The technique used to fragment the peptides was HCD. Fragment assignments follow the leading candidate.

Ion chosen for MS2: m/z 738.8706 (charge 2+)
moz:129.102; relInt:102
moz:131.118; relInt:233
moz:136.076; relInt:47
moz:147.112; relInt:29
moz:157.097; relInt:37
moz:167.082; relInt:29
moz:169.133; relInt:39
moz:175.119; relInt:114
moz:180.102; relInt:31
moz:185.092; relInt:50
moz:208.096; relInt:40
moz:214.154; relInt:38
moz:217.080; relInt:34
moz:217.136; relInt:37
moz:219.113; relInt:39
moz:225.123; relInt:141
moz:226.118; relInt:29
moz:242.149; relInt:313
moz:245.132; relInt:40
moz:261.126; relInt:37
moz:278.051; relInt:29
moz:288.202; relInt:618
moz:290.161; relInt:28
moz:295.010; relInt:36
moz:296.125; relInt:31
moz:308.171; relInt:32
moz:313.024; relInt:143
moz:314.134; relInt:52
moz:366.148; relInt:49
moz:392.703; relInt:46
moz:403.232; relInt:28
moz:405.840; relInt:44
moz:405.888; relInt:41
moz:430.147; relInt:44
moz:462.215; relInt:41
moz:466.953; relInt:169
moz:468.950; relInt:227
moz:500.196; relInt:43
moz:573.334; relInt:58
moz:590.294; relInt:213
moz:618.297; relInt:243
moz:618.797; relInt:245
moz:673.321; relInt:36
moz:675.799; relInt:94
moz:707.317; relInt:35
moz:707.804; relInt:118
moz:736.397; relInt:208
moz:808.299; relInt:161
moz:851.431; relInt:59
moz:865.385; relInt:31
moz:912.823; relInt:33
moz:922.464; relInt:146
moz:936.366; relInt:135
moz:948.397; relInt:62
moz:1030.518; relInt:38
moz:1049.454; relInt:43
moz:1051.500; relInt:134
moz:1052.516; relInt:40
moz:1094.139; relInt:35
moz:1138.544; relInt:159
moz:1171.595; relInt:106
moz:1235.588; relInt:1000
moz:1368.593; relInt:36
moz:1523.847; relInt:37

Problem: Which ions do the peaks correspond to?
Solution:
m/z 136.076: immonium Y
m/z 157.097: internal PS-CO
m/z 167.082: internal PS-H2O
m/z 175.119: y1
m/z 185.092: internal PS
m/z 214.154: a2
m/z 217.080: internal SE
m/z 225.123: b2-NH3
m/z 226.118: internal QP
m/z 242.149: b2
m/z 288.202: y2
m/z 296.125: internal PSE-H2O
m/z 314.134: internal PSE
m/z 403.232: y3
m/z 500.196: internal PSEAD
m/z 573.334: y5
m/z 618.297: y11++
m/z 618.797: y11++ M+1
m/z 673.321: y12-H2O++
m/z 736.397: y6
m/z 851.431: y7
m/z 922.464: y8
m/z 1051.500: y9
m/z 1138.544: y10
m/z 1235.588: y11

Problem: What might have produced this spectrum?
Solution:
* IQPSEADYAVDIR (confidence 99%)

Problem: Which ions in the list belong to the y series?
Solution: y1, y2, y3, y5, y6, y7, y8, y9, y10 and y11.

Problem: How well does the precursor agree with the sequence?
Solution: The calculated m/z is 738.8701, so the error is +0.7 ppm.

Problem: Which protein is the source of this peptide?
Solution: UDP-glucose:glycoprotein glucosyltransferase 1 (UGGT1, Q9NYU2), residues 442 to 454.